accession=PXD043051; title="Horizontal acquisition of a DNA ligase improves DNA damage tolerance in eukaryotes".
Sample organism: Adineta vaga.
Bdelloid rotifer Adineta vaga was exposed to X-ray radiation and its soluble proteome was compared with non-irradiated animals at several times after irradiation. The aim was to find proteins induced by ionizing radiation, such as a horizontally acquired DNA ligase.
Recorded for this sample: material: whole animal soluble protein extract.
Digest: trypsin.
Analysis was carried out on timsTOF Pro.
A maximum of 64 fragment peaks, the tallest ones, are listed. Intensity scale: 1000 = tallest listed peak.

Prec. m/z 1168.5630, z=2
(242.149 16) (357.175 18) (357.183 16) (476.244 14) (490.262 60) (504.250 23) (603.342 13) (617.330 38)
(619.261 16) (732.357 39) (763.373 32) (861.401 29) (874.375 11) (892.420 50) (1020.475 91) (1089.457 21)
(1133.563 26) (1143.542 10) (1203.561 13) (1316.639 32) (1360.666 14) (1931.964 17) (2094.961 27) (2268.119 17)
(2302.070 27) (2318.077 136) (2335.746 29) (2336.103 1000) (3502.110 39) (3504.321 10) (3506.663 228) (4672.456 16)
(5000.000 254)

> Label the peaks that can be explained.
| m/z | ion |
|---|---|
| 242.15 | b2 |
| 357.18 | b3 |
| 490.26 | y4 |
| 504.25 | b4 |
| 603.34 | y5 |
| 617.33 | b5 |
| 732.36 | b6 |
| 763.37 | y6 |
| 861.40 | b7 |
| 892.42 | y7 |
| 1020.48 | y8 |
| 1133.56 | y9 |
| 1203.56 | b10 |
| 1316.64 | b11 |
| 2094.96 | y17 |
| 2336.10 | parent |

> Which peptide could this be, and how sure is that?
LQDFLDENDLIQEC(cam)LTQNK, probability 0.99